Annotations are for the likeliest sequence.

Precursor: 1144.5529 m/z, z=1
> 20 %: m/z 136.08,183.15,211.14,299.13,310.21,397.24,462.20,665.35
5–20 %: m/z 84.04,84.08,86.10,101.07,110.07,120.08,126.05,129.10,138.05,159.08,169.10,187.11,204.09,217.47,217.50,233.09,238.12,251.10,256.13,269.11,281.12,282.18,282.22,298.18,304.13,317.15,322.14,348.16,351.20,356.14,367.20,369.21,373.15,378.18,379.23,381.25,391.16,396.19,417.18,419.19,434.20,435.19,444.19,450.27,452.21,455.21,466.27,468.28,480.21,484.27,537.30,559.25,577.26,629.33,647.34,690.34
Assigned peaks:
y2 269.11
y3 356.14
y4 455.21
y6 665.35
b2 159.08
b3 322.14
b5 480.21
b6 577.26
b7 690.34
y2-H2O 251.10
y6-H2O 647.34
b5-H2O 462.20
b6-H2O 559.25
a5 452.21
internal SAP-H2O 238.12
internal SAP 256.13
internal API 282.18
internal PIV 310.21
internal SAPI 369.21
internal APIV 381.25
internal PIVS 397.24
internal YSAP 419.19
internal PIVSS 484.27
imm. L/I 86.10
imm. Y 136.08
Sequences that fit:
1. SAYSAPIVSSY | 99%
PTMs: none
Calculated mass: 1143.5448 Da
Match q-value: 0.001
Organism: Hermetia illucens
Residues the ladder does not order: S1-A2, S4-A5, S10-Y11

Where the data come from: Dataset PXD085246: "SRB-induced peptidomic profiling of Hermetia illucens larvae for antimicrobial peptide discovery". Organism(s): Hermetia illucens. Whole larvae collected 24 h after injection were ground in liquid nitrogen and lysed in 8 M urea with protease inhibitor, sonicated and centrifuged; peptides were collected by ultrafiltration and analysed by EASY-nLC 1200 nanoLC-MS/MS on a Q Exactive HF-X. Sample details: material: whole larvae; time: fifth-instar larvae, 24 h after challenge; treatment: untreated control; extract: 8 M urea lysate, ultrafiltration filtrate (peptides). Sample preparation did not include digestion with a protease. Spectra were acquired by HCD fragmentation; the instrument was Q Exactive HF-X.